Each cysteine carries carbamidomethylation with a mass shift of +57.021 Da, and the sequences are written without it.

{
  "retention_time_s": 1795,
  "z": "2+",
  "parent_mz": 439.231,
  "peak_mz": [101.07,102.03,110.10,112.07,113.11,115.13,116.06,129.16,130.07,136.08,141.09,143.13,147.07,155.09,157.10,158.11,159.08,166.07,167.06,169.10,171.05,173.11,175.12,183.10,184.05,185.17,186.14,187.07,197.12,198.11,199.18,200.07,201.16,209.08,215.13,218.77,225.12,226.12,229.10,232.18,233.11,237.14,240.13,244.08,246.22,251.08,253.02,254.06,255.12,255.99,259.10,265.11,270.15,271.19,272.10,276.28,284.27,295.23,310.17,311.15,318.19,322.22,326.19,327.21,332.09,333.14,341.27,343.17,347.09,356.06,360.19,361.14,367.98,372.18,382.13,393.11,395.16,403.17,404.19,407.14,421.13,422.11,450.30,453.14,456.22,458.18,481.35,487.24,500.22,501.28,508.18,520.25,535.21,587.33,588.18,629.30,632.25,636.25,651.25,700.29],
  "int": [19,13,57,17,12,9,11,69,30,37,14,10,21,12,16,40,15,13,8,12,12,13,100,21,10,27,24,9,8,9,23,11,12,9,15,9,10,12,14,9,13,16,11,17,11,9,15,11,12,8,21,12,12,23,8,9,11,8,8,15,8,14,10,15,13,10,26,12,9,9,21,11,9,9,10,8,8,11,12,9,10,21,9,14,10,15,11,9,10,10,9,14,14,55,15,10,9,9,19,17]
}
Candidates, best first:
- KDVLCSR	55%
- other	45%
Annotation: y1 at 175.12 | y3 at 422.11 | y4 at 535.21 | b2 at 244.08 | b3 at 343.17 | b4 at 456.22 | b2-H2O at 226.12 | b3-NH3 at 326.19 | a1 at 101.07

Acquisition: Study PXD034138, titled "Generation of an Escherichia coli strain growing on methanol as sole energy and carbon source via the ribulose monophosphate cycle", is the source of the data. Sample species: Escherichia coli. The study compares the proteome of an ancestral methanol-dependent Escherichia coli strain (BW25113 ΔfrmA ΔtpiA expressing mdh, hps and phi) grown on methanol plus pyruvate with that of an evolved synthetic methylotroph grown on methanol alone. Five biological replicate cultures per strain were harvested at mid-exponential phase and analysed by label-free proteomics. Sample details: material: cells. Protease for the digest: trypsin. Tandem mass spectra were obtained on Orbitrap Fusion Lumos. Fragments were measured at unit resolution, so match them within 0.5 m/z.